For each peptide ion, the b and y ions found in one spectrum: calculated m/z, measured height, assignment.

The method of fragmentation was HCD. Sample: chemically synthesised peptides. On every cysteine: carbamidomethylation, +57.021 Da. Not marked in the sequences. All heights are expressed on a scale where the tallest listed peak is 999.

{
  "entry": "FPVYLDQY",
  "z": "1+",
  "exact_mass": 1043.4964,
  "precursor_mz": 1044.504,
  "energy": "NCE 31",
  "mz_array": [182.08,245.13,310.14,344.20,425.17,507.26,538.25,620.34,701.31,735.37,863.43,897.44],
  "intensity_array": [30,919,170,999,110,909,40,250,140,519,110,100],
  "label": ["y1","b2","y2","b3","y3","b4","y4","b5","y5","b6","b7","y7"]
}

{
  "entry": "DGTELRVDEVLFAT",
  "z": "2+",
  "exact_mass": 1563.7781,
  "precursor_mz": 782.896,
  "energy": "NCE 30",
  "mz_array": [120.07,173.06,191.10,274.10,338.17,451.26,508.24,557.77,581.83,614.31,672.33,723.37,771.40,886.43,893.46,1015.47,1114.54,1227.62,1374.69],
  "intensity_array": [110,10,170,30,60,30,250,270,90,80,30,60,40,100,20,430,879,999,220],
  "label": ["y1","b2","y2","b3","y3","y4","b9(2+)","b10(2+)","y10(2+)","b11(2+)","b6","b13(2+)","b7","b8","y8","b9","b10","b11","b12"]
}

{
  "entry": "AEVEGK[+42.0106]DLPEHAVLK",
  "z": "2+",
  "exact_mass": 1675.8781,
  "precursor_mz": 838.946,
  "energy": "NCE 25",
  "mz_array": [147.11,201.09,260.20,300.16,359.27,429.20,430.30,486.22,567.36,596.34,624.85,656.33,659.82,689.37,696.40,709.35,738.91,765.89,771.35,793.46,803.43,884.44,906.54,1021.57,1110.53,1191.67,1247.59,1248.69,1318.63,1377.74,1417.70,1476.81,1530.78],
  "intensity_array": [130,300,250,210,100,140,110,50,120,70,430,140,50,490,30,70,759,80,240,999,80,230,370,599,30,150,70,490,90,210,170,40,120],
  "label": ["y1","b2","y2","b3","y3","b4","y4","b5","y5","y10(2+)","y11(2+)","b6","b12(2+)","y12(2+)","y6","b13(2+)","y13(2+)","b14(2+)","b7","y7","y14(2+)","b8","y8","y9","b10","y10","b11","y11","b12","y12","b13","y13","b14"]
}

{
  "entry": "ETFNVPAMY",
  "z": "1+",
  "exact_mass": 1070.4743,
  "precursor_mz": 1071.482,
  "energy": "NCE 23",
  "mz_array": [313.12,481.21,492.21,580.28,591.28,688.33,694.32,759.37,890.41],
  "intensity_array": [50,999,100,60,470,20,20,40,140],
  "label": ["y2","y4","b4","y5","b5","b6","y6","b7","b8"]
}

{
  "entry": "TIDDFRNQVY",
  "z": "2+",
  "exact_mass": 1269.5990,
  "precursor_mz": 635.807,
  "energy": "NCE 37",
  "mz_array": [182.08,215.14,281.15,330.17,445.19,495.74,679.35,826.42,862.41,941.45,990.46,1056.47,1089.53,1169.56],
  "intensity_array": [210,330,60,60,30,20,110,959,120,270,300,999,20,30],
  "label": ["y1","b2","y2","b3","b4","b8(2+)","y5","y6","b7","y7","b8","y8","b9","y9"]
}

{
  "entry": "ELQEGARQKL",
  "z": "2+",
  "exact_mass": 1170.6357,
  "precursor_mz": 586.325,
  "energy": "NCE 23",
  "mz_array": [132.10,243.13,260.20,371.19,388.26,465.26,500.24,520.78,521.80,544.36,615.39,628.29,672.42,784.39,801.46,912.45,929.52],
  "intensity_array": [40,190,150,220,40,999,200,899,509,150,90,60,819,170,699,270,460],
  "label": ["y1","b2","y2","b3","y3","y8(2+)","b4","b9(2+)","y9(2+)","y4","y5","b6","y6","b7","y7","b8","y8"]
}

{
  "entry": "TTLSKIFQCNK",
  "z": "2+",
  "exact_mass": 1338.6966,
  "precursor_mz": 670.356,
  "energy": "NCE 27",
  "mz_array": [147.11,203.10,261.16,316.19,403.22,421.19,469.25,512.77,531.31,540.28,549.24,569.31,597.30,619.83,644.40,696.31,791.47,809.40,919.52,937.49,1024.52,1079.56,1137.61,1193.60],
  "intensity_array": [250,529,190,110,250,340,100,410,160,30,290,999,20,360,460,959,160,759,150,330,649,80,290,120],
  "label": ["y1","b2","y2","b3","b4","y3","y7(2+)","y8(2+)","b5","b9(2+)","y4","y9(2+)","b10(2+)","y10(2+)","b6","y5","b7","y6","b8","y7","y8","b9","y9","b10"]
}

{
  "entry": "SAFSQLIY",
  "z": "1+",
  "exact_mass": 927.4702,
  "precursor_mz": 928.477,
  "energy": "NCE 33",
  "mz_array": [159.08,295.17,306.14,393.18,521.24,634.32],
  "intensity_array": [190,180,779,390,639,999],
  "label": ["b2","y2","b3","b4","b5","b6"]
}

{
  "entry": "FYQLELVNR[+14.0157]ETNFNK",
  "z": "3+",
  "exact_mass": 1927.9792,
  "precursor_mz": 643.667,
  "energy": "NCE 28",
  "mz_array": [147.11,261.16,311.14,408.22,439.20,518.76,522.27,568.30,624.84,689.36,745.90,809.93,891.46,1036.52,1135.59],
  "intensity_array": [20,50,140,20,120,70,20,100,200,420,869,999,230,30,20],
  "label": ["y1","y2","b2","y3","b3","y8(2+)","y4","y9(2+)","y10(2+)","y11(2+)","y12(2+)","y13(2+)","y14(2+)","y8","y9"]
}

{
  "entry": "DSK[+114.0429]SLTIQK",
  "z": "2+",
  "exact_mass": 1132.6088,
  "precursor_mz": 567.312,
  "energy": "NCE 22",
  "mz_array": [147.11,203.07,275.17,388.26,445.20,466.28,489.30,509.80,532.24,602.39,645.32,689.42,746.37,859.45,931.56,987.51],
  "intensity_array": [260,40,280,180,420,609,380,549,80,220,150,999,80,160,80,220],
  "label": ["y1","b2","y2","y3","b3","y7(2+)","y4","y8(2+)","b4","y5","b5","y6","b6","b7","y7","b8"]
}

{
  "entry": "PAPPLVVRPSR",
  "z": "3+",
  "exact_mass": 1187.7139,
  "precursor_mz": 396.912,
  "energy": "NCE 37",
  "mz_array": [169.10,175.12,266.15,307.69,357.22,359.20,413.77,462.29,510.82,515.30,546.34,614.37,713.44,826.53,923.58],
  "intensity_array": [140,80,10,20,70,100,140,999,300,10,60,30,30,40,90],
  "label": ["b2","y1","b3","y5(2+)","y6(2+)","y3","y7(2+)","y8(2+)","y9(2+)","y4","y10(2+)","y5","y6","y7","y8"]
}

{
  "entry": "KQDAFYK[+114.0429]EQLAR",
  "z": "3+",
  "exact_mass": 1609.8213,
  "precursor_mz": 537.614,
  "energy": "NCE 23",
  "mz_array": [175.12,246.16,257.16,308.67,359.24,372.19,429.74,443.22,487.30,498.25,511.27,562.77,584.81,590.29,616.34,620.33,626.80,677.84,683.34,718.86,741.87,753.36,858.48,995.49,1021.54],
  "intensity_array": [140,230,20,30,320,170,390,120,539,330,350,240,70,430,999,60,140,130,130,60,190,450,190,60,40],
  "label": ["y1","y2","b2","y5(2+)","y3","b3","y6(2+)","b4","y4","b7(2+)","y7(2+)","b8(2+)","y8(2+)","b5","y5","y9(2+)","b9(2+)","y10(2+)","b10(2+)","b11(2+)","y11(2+)","b6","y6","b7","y7"]
}

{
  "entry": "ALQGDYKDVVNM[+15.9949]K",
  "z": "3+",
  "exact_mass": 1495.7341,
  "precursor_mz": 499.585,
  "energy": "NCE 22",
  "mz_array": [185.13,254.13,313.19,408.19,425.23,446.21,485.24,495.75,506.76,507.26,564.27,592.78,606.33,648.30,656.81,713.36,721.35,891.42],
  "intensity_array": [410,10,90,40,10,20,30,20,180,170,20,569,20,400,999,50,30,10],
  "label": ["b2","y4(2+)","b3","y3","y7(2+)","b8(2+)","b5","b9(2+)","y8(2+)","y4","y9(2+)","y10(2+)","y5","b6","y11(2+)","y12(2+)","y6","b8"]
}